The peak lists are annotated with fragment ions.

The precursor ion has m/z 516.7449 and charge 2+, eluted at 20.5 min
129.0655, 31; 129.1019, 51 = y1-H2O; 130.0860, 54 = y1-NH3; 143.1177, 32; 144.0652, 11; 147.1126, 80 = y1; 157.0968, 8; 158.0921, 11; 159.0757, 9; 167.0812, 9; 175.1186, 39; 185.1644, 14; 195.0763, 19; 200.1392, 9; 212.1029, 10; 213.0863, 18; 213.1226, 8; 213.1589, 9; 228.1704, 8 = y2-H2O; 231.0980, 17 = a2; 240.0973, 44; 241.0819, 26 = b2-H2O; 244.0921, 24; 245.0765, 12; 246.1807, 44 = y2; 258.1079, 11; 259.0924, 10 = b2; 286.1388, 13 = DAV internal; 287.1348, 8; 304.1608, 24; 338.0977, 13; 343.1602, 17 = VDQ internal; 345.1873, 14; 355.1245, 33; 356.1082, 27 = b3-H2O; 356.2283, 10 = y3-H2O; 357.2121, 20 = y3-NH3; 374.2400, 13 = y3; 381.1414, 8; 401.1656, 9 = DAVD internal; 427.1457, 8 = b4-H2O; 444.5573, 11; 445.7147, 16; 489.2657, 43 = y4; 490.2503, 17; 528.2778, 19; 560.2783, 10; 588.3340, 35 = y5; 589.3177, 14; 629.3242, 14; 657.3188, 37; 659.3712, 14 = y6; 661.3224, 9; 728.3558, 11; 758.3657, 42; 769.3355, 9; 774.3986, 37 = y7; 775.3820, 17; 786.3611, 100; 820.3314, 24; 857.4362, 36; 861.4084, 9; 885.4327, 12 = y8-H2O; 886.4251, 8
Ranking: {"EQ[Deamidated]DAVDQVK": "80%", "EQDAVDQVK isolated at M+1": "20%"}
Either deamidation, or the instrument picked a heavier isotope.
Taxon: Homo sapiens; Neutral mass: 1031.475 Da

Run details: This sample is of Homo sapiens origin. Conditions of this sample: clinical group: histologically normal; time: adult; material: esophagus; extract: basic reversed-phase peptide fractionation; method: basic reversed-phase fractionation, LTQ Orbitrap Elite; fraction: 20. The protein sample was treated with trypsin for digestion. Fragmented by HCD.